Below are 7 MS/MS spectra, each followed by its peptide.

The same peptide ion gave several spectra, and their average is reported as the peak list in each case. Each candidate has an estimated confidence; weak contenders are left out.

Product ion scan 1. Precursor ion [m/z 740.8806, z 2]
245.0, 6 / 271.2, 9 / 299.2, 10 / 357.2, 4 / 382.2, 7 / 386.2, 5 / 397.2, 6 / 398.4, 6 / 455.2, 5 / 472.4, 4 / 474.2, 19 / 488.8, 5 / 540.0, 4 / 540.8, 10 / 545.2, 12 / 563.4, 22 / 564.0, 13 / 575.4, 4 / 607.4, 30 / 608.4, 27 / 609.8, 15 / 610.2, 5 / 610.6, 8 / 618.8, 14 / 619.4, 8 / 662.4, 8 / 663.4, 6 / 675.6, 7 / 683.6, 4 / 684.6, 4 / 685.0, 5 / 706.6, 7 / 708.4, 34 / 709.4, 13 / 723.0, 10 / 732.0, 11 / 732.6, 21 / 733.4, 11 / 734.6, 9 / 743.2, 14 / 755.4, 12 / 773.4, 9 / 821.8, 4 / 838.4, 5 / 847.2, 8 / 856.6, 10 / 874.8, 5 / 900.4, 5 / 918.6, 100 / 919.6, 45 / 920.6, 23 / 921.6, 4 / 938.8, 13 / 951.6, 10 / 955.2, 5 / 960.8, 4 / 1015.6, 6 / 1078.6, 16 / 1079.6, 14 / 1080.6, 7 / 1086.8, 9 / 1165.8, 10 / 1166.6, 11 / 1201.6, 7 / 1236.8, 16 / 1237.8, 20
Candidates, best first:
  IMASC(cam)PLTPLSYK 99%
Peak assignments: y_3 (397.2) | y_5 (607.4) | y_6 (708.4) | y_8 (918.6) | y_9 (1078.6) | y_9^2 (540.0) | y_10 (1165.8) | y_11 (1236.8) | y_11^2 (618.8) | y_12^2 (684.6) | b_2 (245.0) | b_5 (563.4) | b_7 (773.4) | b_5-H2O (545.2) | b_7-H2O (755.4) | b_8-H2O (856.6) | precursor-H2O^2 (732.0) | y_6 iso1 (709.4) | y_8 iso1 (919.6)

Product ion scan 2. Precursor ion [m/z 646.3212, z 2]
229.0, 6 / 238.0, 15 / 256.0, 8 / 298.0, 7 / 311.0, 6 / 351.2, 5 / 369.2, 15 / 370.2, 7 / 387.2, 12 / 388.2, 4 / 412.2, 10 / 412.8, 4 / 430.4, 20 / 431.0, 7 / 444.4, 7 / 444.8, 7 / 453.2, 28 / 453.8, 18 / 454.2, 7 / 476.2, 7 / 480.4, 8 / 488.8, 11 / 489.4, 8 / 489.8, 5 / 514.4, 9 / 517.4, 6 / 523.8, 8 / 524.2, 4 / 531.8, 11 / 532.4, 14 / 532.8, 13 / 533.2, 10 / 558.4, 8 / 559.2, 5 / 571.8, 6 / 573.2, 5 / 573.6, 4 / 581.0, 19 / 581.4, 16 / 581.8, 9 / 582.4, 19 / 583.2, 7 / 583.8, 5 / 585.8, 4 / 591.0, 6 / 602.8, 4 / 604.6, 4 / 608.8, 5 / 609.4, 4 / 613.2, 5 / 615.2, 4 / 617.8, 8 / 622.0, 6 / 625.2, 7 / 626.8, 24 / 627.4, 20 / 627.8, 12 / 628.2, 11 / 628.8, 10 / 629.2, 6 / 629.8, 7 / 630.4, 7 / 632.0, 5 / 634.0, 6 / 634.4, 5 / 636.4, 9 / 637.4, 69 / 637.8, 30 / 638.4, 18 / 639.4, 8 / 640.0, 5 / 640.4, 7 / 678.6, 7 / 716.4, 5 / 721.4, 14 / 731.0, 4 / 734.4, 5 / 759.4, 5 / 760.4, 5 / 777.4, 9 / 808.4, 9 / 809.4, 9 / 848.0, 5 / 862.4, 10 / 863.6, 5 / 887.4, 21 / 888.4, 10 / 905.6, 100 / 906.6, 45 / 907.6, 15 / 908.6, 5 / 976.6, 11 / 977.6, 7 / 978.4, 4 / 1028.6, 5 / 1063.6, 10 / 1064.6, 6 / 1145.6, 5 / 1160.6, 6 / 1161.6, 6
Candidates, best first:
  MPSAPSYKPGEK 99%
Peak assignments: y_4 (430.4) | y_5 (558.4) | y_6 (721.4) | y_7 (808.4) | y_8 (905.6) | y_9 (976.6) | y_9^2 (488.8) | y_10 (1063.6) | y_10^2 (532.4) | y_11 (1160.6) | y_11^2 (581.0) | b_4 (387.2) | b_7 (734.4) | b_8 (862.4) | b_11 (1145.6) | y_4-H2O (412.2) | b_4-H2O (369.2) | b_7-H2O (716.4) | precursor-H2O^2 (637.4) | b_4 iso1 (388.2) | b_8 iso1 (863.6) | y_8 iso1 (906.6) | y_9 iso1 (977.6) | y_10 iso1 (1064.6)

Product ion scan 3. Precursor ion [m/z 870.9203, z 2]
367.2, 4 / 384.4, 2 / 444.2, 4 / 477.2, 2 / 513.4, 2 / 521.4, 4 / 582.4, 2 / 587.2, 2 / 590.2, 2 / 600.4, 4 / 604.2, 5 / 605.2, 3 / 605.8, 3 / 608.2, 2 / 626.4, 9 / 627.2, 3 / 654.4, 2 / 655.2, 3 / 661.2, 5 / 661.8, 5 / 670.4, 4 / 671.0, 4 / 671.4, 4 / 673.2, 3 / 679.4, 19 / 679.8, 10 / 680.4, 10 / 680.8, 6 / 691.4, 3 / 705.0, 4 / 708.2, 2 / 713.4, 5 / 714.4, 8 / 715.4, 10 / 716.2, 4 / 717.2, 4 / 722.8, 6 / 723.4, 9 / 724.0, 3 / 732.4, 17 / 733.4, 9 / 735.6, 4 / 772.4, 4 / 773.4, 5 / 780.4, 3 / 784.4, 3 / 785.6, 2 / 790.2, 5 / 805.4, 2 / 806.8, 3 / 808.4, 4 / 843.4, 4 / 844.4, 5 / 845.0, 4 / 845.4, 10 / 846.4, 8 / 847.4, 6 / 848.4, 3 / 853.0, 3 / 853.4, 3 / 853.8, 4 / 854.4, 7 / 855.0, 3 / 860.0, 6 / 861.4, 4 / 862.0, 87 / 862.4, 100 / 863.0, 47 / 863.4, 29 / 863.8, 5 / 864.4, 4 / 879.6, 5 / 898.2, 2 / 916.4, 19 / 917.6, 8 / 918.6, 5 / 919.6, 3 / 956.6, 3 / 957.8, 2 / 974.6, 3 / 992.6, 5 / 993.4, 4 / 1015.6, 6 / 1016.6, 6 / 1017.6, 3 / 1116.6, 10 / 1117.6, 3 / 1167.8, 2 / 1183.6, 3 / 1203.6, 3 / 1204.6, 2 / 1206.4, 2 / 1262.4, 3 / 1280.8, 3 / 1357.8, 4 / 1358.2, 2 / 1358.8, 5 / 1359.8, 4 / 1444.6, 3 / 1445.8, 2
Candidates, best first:
  QPASPGSTVAIQC(cam)GPDR 99%
Peak assignments: y_4 (444.2) | y_5 (604.2) | y_6 (732.4) | y_7 (845.4) | y_8 (916.4) | y_9 (1015.6) | y_10 (1116.6) | y_11 (1203.6) | y_13^2 (679.4) | y_6-NH3 (715.4) | b_4-NH3 (367.2) | b_9-NH3 (808.4) | b_11-NH3 (992.6) | precursor-H2O^2 (862.4) | y_6 iso1 (733.4) | y_8 iso1 (917.6) | b_11-NH3 iso1 (993.4) | y_10 iso1 (1117.6) | y_11 iso1 (1204.6)

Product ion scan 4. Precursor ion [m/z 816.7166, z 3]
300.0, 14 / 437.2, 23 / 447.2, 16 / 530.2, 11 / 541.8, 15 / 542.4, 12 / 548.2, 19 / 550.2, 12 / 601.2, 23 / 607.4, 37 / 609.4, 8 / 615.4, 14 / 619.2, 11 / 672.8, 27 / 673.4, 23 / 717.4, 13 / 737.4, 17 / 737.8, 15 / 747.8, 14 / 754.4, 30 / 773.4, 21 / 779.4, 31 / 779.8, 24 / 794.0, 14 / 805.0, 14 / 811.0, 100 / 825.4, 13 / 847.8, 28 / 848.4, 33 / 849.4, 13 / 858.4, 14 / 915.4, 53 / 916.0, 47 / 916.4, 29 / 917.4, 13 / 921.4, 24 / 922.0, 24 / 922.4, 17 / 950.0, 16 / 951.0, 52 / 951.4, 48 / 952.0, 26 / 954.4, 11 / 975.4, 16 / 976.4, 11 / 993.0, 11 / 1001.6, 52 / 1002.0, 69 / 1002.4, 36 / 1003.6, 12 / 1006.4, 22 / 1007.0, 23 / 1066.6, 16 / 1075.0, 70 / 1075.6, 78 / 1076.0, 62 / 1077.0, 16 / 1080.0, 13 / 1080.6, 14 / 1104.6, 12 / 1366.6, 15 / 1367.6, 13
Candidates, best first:
  (ac)-AGEFTADQIEDFKEAFGLFDR 99%
Peak assignments: y_3 (437.2) | y_4 (550.2) | y_5 (607.4) | y_6 (754.4) | y_7 (825.4) | y_8 (954.4) | y_9^2 (541.8) | y_10^2 (615.4) | y_11^2 (672.8) | y_12^2 (737.8) | y_13^2 (794.0) | y_14^2 (858.4) | y_15^2 (915.4) | y_16^2 (951.0) | y_17^2 (1001.6) | y_18^2 (1075.0) | y_20^3 (779.4) | b_3 (300.0) | b_4 (447.2) | b_5 (548.2) | b_6 (619.2) | b_9 (975.4) | b_10 (1104.6) | b_12 (1366.6) | b_13^2 (747.8) | b_15^2 (847.8) | b_16^2 (921.4) | b_17^2 (950.0) | b_18^2 (1006.4) | b_19^2 (1080.0) | b_5-H2O (530.2) | b_6-H2O or b_11-H2O^2 (601.2) | precursor-H2O^3 (811.0) | b_9 iso1 (976.4) | b_12 iso1 (1367.6)

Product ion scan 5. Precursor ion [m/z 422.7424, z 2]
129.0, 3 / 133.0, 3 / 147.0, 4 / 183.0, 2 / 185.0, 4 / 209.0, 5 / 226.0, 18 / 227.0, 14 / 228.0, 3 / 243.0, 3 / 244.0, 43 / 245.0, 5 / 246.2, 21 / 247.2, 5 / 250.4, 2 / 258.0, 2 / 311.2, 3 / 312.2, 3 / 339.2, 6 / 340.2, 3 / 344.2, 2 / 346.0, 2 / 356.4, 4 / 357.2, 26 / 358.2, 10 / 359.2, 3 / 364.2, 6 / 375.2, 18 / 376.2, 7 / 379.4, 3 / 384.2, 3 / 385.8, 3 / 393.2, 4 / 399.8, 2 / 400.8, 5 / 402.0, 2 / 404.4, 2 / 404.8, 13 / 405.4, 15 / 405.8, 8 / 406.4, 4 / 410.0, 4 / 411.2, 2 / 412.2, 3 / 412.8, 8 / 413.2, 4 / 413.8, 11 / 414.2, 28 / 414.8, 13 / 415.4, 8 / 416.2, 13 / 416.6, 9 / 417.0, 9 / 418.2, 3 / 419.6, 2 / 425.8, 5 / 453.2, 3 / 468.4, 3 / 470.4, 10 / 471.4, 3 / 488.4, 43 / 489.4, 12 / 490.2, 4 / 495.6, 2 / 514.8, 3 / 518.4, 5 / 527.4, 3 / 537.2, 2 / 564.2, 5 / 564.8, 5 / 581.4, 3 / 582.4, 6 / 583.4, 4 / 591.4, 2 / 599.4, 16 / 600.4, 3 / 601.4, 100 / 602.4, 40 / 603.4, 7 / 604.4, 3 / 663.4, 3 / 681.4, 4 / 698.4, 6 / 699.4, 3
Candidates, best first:
  DQLLEVK 99%
Peak assignments: y_1 (147.0) | y_2 (246.2) | y_3 (375.2) | y_4 (488.4) | y_5 (601.4) | b_2 (244.0) | b_3 (357.2) | b_5 (599.4) | b_6 (698.4) | b_2-H2O (226.0) | b_3-H2O (339.2) | b_5-H2O (581.4) | b_6-NH3 (681.4) | b_4 or y_4-H2O (470.4) | precursor-H2O^2 (413.8) | y_4 iso1 (489.4) | b_5 iso1 (600.4) | y_5 iso1 (602.4)

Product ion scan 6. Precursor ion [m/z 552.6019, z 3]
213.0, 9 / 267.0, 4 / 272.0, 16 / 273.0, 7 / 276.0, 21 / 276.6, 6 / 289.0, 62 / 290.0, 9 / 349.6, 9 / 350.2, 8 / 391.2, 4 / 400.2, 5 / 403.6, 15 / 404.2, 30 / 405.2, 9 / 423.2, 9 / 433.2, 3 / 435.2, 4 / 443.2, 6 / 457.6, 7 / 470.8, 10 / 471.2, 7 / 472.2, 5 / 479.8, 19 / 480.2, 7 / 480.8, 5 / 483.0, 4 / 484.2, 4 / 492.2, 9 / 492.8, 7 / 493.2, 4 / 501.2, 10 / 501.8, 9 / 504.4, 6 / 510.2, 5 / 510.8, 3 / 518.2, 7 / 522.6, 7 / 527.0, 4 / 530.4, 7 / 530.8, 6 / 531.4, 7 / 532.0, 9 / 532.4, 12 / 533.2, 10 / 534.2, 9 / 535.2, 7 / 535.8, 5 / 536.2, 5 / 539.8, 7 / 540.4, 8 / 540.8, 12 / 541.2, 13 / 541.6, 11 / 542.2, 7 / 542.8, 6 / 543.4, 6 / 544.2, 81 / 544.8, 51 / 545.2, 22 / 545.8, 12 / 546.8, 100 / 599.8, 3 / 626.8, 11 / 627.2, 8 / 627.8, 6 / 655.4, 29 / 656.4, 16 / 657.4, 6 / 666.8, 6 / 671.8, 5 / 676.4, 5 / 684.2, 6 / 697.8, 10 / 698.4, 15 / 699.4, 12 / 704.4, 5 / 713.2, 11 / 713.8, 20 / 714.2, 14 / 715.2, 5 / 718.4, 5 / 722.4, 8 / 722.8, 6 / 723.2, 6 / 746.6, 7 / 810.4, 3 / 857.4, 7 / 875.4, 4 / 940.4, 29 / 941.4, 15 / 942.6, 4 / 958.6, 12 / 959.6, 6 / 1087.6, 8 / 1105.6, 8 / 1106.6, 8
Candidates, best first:
  LVDDIVSDTFFDNR 99%
Peak assignments: y_2 (289.0) | y_3 (404.2) | y_5 (698.4) | y_8^2 (501.2) | y_12^2 (722.4) | b_4 (443.2) | b_6 (655.4) | b_8 (857.4) | b_9 (958.6) | b_9^2 (479.8) | b_10 (1105.6) | b_11^2 (626.8) | y_8-H2O^2 (492.2) | b_9-H2O^2 (470.8) | b_10-H2O (1087.6) | b_10-H2O^2 (544.2) | precursor-H2O^3 (546.8) | y_3 iso1 (405.2) | b_6 iso1 (656.4) | b_9 iso1 (959.6)

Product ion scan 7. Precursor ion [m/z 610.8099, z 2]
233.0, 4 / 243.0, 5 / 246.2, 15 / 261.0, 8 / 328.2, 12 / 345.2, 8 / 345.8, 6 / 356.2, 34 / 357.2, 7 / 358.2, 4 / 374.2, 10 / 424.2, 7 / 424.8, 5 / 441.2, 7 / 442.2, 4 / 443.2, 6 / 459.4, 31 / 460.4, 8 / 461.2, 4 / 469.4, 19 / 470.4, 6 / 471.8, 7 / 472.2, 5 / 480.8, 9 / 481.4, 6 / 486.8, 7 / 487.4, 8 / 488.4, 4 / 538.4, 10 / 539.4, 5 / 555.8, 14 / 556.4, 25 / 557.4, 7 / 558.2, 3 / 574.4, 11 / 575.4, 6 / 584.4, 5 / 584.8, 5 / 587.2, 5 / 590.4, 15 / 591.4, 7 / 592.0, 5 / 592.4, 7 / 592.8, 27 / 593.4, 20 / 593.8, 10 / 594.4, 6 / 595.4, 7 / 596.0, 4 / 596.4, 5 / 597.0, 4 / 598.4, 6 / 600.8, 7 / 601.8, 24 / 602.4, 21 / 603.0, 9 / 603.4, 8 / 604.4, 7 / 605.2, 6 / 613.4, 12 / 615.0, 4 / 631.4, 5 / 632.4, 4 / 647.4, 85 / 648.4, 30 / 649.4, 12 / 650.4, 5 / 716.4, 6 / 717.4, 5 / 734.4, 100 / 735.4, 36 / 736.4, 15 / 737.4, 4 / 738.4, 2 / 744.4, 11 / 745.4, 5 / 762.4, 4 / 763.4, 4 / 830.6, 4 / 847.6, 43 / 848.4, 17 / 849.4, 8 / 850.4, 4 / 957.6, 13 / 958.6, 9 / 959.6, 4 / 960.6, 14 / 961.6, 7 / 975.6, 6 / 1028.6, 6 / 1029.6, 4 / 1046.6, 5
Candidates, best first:
  EMILSGMNVAR 99%
Peak assignments: y_2 (246.2) | y_3 (345.2) | y_4 (459.4) | y_5 (590.4) | y_6 (647.4) | y_7 (734.4) | y_8 (847.6) | y_9 (960.6) | y_9^2 (480.8) | b_3 (374.2) | b_4 (487.4) | b_5 (574.4) | b_6 (631.4) | b_7 (762.4) | b_9 (975.6) | b_10 (1046.6) | y_3-NH3 (328.2) | y_7-H2O (716.4) | b_3-H2O (356.2) | b_4-H2O (469.4) | b_5-H2O (556.4) | b_6-H2O (613.4) | b_7-H2O (744.4) | b_9-H2O (957.6) | b_10-H2O (1028.6) | precursor-H2O^2 (601.8) | b_3-H2O iso1 (357.2) | y_4 iso1 (460.4) | b_4-H2O iso1 (470.4) | b_5-H2O iso1 (557.4) | y_5 iso1 (591.4) | y_6 iso1 (648.4) | y_7 iso1 (735.4) | b_7-H2O iso1 (745.4) | y_8 iso1 (848.4) | b_9-H2O iso1 (958.6) | y_9 iso1 (961.6)

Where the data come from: The sample under study is from Danio rerio. Fragmentation was carried out by CID. Expect fragment mass errors of up to 0.5 m/z.